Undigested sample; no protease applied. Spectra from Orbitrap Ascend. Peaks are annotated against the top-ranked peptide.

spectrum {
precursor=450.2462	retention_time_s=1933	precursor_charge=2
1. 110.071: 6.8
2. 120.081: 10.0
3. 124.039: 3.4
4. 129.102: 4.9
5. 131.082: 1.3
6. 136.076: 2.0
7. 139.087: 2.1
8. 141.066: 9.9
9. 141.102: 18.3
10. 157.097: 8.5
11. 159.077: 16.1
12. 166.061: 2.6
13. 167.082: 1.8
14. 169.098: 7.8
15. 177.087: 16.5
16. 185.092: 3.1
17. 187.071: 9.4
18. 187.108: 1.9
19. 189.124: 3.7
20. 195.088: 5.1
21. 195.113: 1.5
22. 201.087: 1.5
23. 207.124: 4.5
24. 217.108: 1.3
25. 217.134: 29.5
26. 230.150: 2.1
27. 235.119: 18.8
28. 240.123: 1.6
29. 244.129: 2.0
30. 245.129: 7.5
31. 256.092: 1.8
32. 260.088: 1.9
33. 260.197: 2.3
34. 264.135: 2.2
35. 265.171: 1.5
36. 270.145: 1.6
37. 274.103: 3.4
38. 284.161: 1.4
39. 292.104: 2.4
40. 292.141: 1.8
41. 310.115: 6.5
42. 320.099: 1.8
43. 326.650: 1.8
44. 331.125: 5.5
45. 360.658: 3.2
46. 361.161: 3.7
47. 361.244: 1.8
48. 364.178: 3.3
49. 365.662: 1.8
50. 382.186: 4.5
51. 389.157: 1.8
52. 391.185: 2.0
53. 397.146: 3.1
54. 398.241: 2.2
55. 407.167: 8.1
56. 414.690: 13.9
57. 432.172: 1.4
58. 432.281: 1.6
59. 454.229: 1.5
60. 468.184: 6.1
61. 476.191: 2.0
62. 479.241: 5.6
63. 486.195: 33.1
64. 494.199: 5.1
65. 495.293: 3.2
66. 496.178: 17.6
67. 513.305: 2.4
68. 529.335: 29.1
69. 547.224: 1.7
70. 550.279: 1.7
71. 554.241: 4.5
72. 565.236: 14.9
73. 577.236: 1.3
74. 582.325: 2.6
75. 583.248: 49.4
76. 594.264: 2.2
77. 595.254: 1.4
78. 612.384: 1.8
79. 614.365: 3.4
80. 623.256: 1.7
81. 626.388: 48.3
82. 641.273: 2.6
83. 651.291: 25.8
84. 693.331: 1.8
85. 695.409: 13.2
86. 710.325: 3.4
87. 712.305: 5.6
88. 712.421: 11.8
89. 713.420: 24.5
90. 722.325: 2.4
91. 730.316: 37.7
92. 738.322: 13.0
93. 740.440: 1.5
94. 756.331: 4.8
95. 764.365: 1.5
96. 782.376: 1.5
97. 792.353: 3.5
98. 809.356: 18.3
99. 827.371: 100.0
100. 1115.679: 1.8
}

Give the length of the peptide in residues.
Residue count: 9.

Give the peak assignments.
  260.197 y2+
  361.244 y3+
  432.281 y4+
  529.335 y5+
  265.171 y5++
  626.388 y6+
  713.420 y7+
  187.071 b2+
  274.103 b3+
  695.409 y7-H2O+
  256.092 b3-H2O+
  159.077 a2+

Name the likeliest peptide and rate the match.
GESPPATKI
Confidence in the match: near certain
Alternatives: none
Probable second peptide in the scan: APFPHGDSA (2+), giving b2+ 169.098, y2+ 177.087, y5+ 486.195, b5+ 550.279, y6+ 583.248, b7+ 722.325, y7+ 730.316, b8+ 809.356, y8+ 827.371